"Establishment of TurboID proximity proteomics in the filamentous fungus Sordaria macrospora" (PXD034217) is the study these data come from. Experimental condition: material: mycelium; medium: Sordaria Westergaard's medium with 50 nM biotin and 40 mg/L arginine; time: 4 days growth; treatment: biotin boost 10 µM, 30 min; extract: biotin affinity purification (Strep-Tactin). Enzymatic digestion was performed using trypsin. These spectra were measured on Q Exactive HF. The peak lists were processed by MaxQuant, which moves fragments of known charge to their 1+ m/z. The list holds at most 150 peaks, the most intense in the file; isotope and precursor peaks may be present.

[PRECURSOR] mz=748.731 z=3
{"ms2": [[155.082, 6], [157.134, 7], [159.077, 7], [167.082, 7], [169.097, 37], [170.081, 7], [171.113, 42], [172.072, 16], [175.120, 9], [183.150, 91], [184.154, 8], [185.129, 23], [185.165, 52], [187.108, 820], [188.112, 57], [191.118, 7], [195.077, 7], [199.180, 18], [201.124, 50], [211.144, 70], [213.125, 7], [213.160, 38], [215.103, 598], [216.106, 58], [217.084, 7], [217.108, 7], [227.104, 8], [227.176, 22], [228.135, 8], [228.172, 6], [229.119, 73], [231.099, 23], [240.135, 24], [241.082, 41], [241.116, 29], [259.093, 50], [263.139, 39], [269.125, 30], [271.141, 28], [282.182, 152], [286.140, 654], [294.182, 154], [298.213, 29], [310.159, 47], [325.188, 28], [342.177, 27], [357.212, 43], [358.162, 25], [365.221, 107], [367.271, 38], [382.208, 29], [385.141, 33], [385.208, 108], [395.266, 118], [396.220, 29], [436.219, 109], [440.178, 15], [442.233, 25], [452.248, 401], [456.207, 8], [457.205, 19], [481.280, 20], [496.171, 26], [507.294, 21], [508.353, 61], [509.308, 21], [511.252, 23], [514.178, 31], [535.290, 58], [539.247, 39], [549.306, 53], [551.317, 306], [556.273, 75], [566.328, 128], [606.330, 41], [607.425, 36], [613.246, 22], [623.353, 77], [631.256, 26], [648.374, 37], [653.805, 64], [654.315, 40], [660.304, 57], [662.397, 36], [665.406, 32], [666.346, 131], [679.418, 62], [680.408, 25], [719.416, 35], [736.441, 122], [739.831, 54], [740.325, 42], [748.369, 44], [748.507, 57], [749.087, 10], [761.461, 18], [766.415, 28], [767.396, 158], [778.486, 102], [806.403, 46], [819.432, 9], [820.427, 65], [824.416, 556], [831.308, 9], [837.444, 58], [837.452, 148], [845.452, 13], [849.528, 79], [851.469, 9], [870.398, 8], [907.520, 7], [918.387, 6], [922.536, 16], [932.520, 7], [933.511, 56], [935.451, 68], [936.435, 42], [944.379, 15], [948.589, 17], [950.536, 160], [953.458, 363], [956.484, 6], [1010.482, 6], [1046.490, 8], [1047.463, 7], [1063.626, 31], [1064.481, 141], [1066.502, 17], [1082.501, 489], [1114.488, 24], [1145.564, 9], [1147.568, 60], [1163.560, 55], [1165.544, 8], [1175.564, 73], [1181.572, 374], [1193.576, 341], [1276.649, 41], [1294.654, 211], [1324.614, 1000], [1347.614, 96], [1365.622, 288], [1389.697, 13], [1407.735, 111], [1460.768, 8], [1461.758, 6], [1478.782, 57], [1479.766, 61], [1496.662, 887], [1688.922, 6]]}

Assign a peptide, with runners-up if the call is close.
DVAVGNPIAILVEEGTDVSAFK (99%)

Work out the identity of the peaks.
294.182 (y2), 365.221 (y3), 452.248 (y4), 551.317 (y5), 666.346 (y6), 767.396 (y7), 824.416 (y8), 953.458 (y9), 1082.501 (y10), 1181.572 (y11), 1294.654 (y12), 1407.735 (y13), 1478.782 (y14), 1688.922 (y16), 215.103 (b2), 286.140 (b3), 385.208 (b4), 442.233 (b5), 556.273 (b6), 766.415 (b8), 837.444 (b9), 950.536 (b10), 1063.626 (b11), 806.403 (y8-H2O), 935.451 (y9-H2O), 936.435 (y9-NH3), 1064.481 (y10-H2O), 1163.560 (y11-H2O), 1276.649 (y12-H2O), 539.247 (b6-NH3), 819.432 (b9-H2O), 820.427 (b9-NH3), 932.520 (b10-H2O), 933.511 (b10-NH3), 1460.768 (b15-NH3), 187.108 (a2), 357.212 (a4), 922.536 (a10), 157.134 (int(IA-CO)), 159.077 (int(GT)), 171.113 (int(VA)), 172.072 (int(GN)), 183.150 (int(PI-CO)), 185.129 (int(IA)), 185.165 (int(LV-CO)), 199.180 (int(IL-CO)), 201.124 (int(VE-CO)), 211.144 (int(PI)), 213.160 (int(LV)), 217.084 (int(TD)), 227.176 (int(IL)), 228.135 (int(AVG)), 229.119 (int(VE)), 231.099 (int(EE-CO)), 241.082 (int(EE-H2O)), 259.093 (int(EE)), 269.125 (int(GNP)), 271.141 (int(VGN)), 282.182 (int(PIA)), 298.213 (int(IAI)), 325.188 (int(NPI)), 342.177 (int(AVGN)), 358.162 (int(VEE)), 382.208 (int(GNPI)), 395.266 (int(PIAI)), 508.353 (int(PIAIL)), 184.154 (int(PI-CO)+i), 188.112 (a2+i), 216.106 (b2+i), 217.108 (b2+2i)

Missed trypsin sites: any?
No missed cleavages.

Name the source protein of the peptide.
Acetyltransferase component of pyruvate dehydrogenase complex (SMACR_09047, A0A8S8ZK53), residues 99 to 120.